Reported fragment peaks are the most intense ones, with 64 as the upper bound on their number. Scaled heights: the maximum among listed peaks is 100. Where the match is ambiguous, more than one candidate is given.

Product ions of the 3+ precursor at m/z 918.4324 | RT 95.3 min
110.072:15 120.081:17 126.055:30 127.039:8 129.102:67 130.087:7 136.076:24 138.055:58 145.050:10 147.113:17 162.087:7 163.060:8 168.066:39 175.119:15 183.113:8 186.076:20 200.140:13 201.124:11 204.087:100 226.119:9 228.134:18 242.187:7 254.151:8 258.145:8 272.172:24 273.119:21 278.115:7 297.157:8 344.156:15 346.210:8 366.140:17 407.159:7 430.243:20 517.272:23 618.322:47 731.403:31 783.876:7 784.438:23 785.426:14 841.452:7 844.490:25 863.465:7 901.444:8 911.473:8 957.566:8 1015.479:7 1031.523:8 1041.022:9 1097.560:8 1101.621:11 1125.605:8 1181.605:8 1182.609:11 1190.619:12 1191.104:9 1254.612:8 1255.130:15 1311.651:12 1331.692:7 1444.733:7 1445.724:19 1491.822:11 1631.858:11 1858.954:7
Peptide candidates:
* NISVNDDGSILITSPTGR carrying about 892 Da of N-glycan of unsettled composition, taking the precursor as the M+2 isotope peak, 90%
Precursor neutral mass: 2752.275 Da
Peak identities: ox HexNAc fragment 138.055, ox HexNAc-2H2O 168.066, y1 175.119, int IS-H2O 183.113, ox HexNAc-H2O 186.076, a2 200.140, int IS 201.124, ox HexNAc 204.087, b2 228.134, int GSI 258.145, b3-H2O 297.157, ox HexHexNAc 366.140, y4 430.243, y5 517.272, y6 618.322, y7 731.403, y8 844.490, y9 957.566, b10 1015.479, Y1²⁺ 1031.523, y11 1101.621, y13 1331.692, y14 1445.724, Y0 1858.954

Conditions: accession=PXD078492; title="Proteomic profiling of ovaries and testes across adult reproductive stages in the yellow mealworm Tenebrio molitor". Sample source (organism): Tenebrio molitor. The protease used was trypsin. Acquisition details: instrument Q Exactive HF, fragmentation HCD.